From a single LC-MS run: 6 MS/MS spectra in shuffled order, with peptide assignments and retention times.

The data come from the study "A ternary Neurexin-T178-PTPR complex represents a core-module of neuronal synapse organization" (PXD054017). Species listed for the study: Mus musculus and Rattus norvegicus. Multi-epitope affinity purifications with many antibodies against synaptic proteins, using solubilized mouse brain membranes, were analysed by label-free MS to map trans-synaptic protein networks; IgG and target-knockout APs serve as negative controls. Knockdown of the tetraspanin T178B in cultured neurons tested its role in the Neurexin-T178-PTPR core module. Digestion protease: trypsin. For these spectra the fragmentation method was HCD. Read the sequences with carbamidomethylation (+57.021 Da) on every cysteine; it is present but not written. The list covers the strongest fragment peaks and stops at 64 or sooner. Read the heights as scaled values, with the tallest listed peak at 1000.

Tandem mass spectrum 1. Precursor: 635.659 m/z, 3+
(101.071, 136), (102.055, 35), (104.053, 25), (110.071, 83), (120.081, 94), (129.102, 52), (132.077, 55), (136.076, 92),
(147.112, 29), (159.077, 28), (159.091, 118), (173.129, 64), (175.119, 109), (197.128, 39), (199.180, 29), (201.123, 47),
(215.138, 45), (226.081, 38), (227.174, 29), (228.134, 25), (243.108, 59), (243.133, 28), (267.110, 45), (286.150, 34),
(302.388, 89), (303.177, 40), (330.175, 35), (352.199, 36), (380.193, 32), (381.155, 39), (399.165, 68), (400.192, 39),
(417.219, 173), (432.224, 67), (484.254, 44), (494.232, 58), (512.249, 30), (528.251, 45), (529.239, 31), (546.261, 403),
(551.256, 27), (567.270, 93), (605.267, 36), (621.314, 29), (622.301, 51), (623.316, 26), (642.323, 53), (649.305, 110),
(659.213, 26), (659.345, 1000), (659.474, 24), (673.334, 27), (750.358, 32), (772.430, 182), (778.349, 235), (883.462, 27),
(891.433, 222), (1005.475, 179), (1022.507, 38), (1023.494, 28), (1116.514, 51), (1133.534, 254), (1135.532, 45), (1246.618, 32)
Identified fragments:
  175.119 y1
  303.177 y2
  417.219 y3
  546.261 y4
  659.345 y5
  330.175 y5 2+
  772.430 y6
  399.165 b3
  512.249 b4
  649.305 b5
  778.349 b6
  891.433 b7
  1005.475 b8
  1133.534 b9
  567.270 b9 2+
  1246.618 b10
  286.150 y2-NH3
  400.192 y3-NH3
  528.251 y4-H2O
  529.239 y4-NH3
  642.323 y5-NH3
  883.462 y7-NH3
  381.155 b3-H2O
  1116.514 b9-NH3
  484.254 a4
  621.314 a5
  750.358 a6
  199.180 int. IL-CO
  215.138 int. EI-CO
  227.174 int. IL
  228.134 int. IN
  243.108 int. NQ
  243.133 int. EI
  267.110 int. HE
  380.193 int. IHE
  494.232 int. HEIN
  101.071 imm(Q)
  102.055 imm(E)
  110.071 imm(H)
  159.091 imm(W)
Hits:
1. [Gln->pyro-Glu]-QTWIHEINQILENQR (confident)
Recorded at 135.5 min

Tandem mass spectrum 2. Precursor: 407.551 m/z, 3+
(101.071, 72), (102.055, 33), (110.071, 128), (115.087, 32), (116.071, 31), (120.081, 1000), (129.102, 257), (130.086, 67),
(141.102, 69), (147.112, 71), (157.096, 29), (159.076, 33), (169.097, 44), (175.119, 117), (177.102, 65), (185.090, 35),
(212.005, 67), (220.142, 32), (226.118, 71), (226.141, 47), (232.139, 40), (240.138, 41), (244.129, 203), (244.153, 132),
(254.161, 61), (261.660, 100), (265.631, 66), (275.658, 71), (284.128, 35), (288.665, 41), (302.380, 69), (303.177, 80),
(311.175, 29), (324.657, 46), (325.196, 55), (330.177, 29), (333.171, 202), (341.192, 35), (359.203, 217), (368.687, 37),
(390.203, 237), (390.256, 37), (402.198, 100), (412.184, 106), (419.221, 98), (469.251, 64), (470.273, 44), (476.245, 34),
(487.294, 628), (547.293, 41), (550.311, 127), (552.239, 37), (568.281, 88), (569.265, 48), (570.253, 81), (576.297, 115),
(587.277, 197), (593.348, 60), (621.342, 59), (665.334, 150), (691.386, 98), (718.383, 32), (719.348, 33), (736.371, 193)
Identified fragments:
  147.112 y1
  487.294 y4
  244.153 y4 2+
  691.386 y6
  244.129 b2
  402.198 b4
  265.631 b5 2+
  587.277 b6
  129.102 y1-H2O
  130.086 y1-NH3
  470.273 y4-NH3
  226.118 b2-H2O
  569.265 b6-H2O
  570.253 b6-NH3
  157.096 int. PS-CO
  159.076 int. SA
  185.090 int. PS
  341.192 int. PSR
  101.071 imm(Q)
  120.081 imm(F)
Hits:
1. KDSAQGFPSRK (confident)
Likely also present: APRPQADPSAGR [z=3] - b2 169.097, y1 175.119, y2 232.139, y3 303.177, b3 325.196, y4 390.203, b5 550.311, b6 621.342, b7 736.371
Recorded at 18.4 min

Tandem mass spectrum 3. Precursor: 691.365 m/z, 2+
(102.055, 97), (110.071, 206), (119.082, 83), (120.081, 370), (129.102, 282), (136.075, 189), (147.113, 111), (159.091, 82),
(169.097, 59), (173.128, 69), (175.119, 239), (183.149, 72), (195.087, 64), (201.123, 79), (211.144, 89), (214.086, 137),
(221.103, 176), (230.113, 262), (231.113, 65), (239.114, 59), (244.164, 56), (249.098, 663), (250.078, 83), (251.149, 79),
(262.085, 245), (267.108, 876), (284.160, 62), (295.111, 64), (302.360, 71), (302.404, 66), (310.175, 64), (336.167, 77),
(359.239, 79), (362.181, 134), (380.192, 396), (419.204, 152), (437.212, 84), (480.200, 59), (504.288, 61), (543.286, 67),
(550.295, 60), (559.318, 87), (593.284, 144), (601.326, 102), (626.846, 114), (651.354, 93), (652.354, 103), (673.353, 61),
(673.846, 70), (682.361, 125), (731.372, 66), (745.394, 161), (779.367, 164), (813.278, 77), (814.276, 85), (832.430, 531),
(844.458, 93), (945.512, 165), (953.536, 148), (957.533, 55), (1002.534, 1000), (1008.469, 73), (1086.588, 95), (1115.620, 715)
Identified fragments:
  175.119 y1
  359.239 y3
  559.318 y5
  745.394 y6
  832.430 y7
  945.512 y8
  1002.534 y9
  1115.620 y10
  626.846 y11 2+
  267.108 b2
  380.192 b3
  437.212 b4
  550.295 b5
  249.098 b2-H2O
  362.181 b3-H2O
  419.204 b4-H2O
  102.055 a1
  239.114 a2
  682.361 precursor-H2O 2+
  173.128 int. LS-CO
  201.123 int. LS
  251.149 int. HL
  110.071 imm(H)
  159.091 imm(W)
Hits:
1. EHLGLSWAELAR (confident)
Recorded at 97.5 min

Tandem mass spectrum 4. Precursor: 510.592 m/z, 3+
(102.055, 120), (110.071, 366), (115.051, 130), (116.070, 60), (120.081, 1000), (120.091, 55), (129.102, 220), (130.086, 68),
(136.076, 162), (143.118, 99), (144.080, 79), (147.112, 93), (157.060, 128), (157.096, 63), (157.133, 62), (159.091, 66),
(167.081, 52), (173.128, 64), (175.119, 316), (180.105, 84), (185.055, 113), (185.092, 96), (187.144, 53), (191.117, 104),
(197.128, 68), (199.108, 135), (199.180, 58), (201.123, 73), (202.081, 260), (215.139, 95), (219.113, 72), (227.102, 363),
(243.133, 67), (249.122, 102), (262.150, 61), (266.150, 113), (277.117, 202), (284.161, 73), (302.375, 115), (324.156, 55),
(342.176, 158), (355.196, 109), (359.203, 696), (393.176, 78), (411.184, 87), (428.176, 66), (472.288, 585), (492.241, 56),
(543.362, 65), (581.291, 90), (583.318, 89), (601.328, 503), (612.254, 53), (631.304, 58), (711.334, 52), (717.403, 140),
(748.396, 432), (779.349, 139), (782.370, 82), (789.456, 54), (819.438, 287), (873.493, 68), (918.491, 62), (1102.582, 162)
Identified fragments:
  175.119 y1
  262.150 y2
  359.203 y3
  180.105 y3 2+
  472.288 y4
  601.328 y5
  748.396 y6
  819.438 y7
  918.491 y8
  1102.582 y10
  202.081 b2
  428.176 b4
  612.254 b6
  711.334 b7
  782.370 b8
  342.176 y3-NH3
  583.318 y5-H2O
  185.055 b2-NH3
  157.096 int. PS-CO
  167.081 int. PS-H2O
  185.092 int. PS
  191.117 int. AF-CO
  199.108 int. PE-CO
  215.139 int. EL-CO
  219.113 int. AF
  227.102 int. PE
  243.133 int. EL
  249.122 int. FE-CO
  266.150 int. PSV-H2O
  277.117 int. FE
  284.161 int. PSV
  324.156 int. PEP
  355.196 int. PSVA
  411.184 int. PEPS
  581.291 int. PEPSVA
  631.304 int. PSVAFE
  102.055 imm(E)
  120.081 imm(F)
Hits:
1. SNPEPSVAFELPSR (confident)
Recorded at 88.5 min

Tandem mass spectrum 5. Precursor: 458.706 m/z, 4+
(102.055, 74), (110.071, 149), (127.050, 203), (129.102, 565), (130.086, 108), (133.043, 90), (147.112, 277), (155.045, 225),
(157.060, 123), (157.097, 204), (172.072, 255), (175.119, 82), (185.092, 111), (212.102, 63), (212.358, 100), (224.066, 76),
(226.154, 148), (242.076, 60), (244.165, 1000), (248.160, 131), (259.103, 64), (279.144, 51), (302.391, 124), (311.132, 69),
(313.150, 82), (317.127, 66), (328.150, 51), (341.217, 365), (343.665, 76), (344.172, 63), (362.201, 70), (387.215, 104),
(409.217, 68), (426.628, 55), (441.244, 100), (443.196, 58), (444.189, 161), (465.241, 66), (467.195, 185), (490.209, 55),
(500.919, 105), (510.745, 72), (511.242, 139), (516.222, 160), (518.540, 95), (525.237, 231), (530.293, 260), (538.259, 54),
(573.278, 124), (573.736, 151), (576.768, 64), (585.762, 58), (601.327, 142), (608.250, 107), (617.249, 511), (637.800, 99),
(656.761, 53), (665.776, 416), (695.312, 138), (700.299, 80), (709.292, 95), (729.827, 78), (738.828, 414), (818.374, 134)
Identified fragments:
  147.112 y1
  244.165 y2
  465.241 y7 2+
  573.278 y9 2+
  637.800 y10 2+
  695.312 y11 2+
  738.828 y12 2+
  525.237 y13 3+
  172.072 b2
  259.103 b3
  129.102 y1-H2O
  130.086 y1-NH3
  226.154 y2-H2O
  729.827 y12-H2O 2+
  155.045 b2-NH3
  242.076 b3-NH3
  102.055 imm(E)
Hits:
1. GNSPSDESEERERDPK (confident)
Recorded at 17.5 min

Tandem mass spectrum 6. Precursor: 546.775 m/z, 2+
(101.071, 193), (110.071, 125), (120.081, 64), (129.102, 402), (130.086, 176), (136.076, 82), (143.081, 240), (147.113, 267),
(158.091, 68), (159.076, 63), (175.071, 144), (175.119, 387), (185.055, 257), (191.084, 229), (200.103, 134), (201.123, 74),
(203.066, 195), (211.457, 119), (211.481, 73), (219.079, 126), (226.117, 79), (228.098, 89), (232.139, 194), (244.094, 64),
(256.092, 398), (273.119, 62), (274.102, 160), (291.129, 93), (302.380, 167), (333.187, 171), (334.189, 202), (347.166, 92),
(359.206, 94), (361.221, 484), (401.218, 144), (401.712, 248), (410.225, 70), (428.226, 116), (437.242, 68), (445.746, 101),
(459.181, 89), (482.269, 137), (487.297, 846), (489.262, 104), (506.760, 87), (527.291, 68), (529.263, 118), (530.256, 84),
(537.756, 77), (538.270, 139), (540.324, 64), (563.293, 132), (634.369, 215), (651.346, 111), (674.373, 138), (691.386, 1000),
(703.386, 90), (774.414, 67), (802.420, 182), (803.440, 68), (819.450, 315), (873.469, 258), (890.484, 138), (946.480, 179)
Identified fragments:
  147.113 y1
  487.297 y4
  634.369 y5
  691.386 y6
  819.450 y7
  410.225 y7 2+
  890.484 y8
  445.746 y8 2+
  489.262 y9 2+
  203.066 b2
  274.102 b3
  459.181 b5
  129.102 y1-H2O
  130.086 y1-NH3
  802.420 y7-NH3
  401.218 y7-H2O 2+
  401.712 y7-NH3 2+
  873.469 y8-NH3
  185.055 b2-H2O
  256.092 b3-H2O
  175.071 a2
  538.270 precursor-NH3 2+
  159.076 int. SA
  200.103 int. AQ
  101.071 imm(Q)
  120.081 imm(F)
Hits:
1. DSAQGFPSRK (confident)
Recorded at 24.7 min